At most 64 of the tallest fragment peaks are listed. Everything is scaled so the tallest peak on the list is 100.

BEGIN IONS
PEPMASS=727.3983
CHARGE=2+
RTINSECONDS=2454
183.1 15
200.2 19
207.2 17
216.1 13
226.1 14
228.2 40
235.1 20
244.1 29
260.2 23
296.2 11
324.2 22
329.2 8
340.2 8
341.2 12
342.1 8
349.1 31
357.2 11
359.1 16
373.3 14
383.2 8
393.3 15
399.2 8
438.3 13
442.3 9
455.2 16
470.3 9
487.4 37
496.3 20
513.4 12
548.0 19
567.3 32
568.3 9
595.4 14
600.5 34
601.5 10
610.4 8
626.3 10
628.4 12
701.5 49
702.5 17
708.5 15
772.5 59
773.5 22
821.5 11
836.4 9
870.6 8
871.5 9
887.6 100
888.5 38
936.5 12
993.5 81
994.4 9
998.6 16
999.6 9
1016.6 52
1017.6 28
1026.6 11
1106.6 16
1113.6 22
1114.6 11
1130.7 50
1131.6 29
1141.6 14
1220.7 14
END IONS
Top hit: (pyro)-QVINEDATLNLLK, probability 99%
Mods: cyclisation to pyroglutamate on the N-terminus
Formula: C64H108N16O22
Monoisotopic mass: 1452.7824 Da
Explained intensity: 55%
Bonds covered: 9 of 12
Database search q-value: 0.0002
Measured neutral mass: 1452.782 Da
Order not fixed by the main ion series: Q1-I3, L12-K13
Peak assignments: y2 260.2, y3 373.3, y4 487.4, y5 600.5, y6 701.5, y7 772.5, y8 887.6, y9 1016.6, y10 1130.7, b3 324.2, b4 438.3, b5 567.3, y4-NH3 470.3, y8-NH3 870.6, y9-H2O 998.6, y10-NH3 1113.6, b8-H2O 836.4, a2 183.1, a3 296.2, b5 iso1 568.3, y5 iso1 601.5, y6 iso1 702.5, y7 iso1 773.5, y8 iso1 888.5, y9 iso1 1017.6, y10-NH3 iso1 1114.6, y10 iso1 1131.6

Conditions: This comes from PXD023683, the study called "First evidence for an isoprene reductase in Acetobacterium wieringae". Sample conditions: organism: enrichment culture (Acetobacterium wieringae and Comamonas sp.); material: cells; medium: H2/bicarbonate minimal medium; treatment: no isoprene; time: 10 days. enzyme=trypsin. Peptides were fragmented with HCD and the spectra were recorded on Orbitrap Fusion Lumos. Low-resolution MS/MS; allow 0.5 m/z on fragment masses.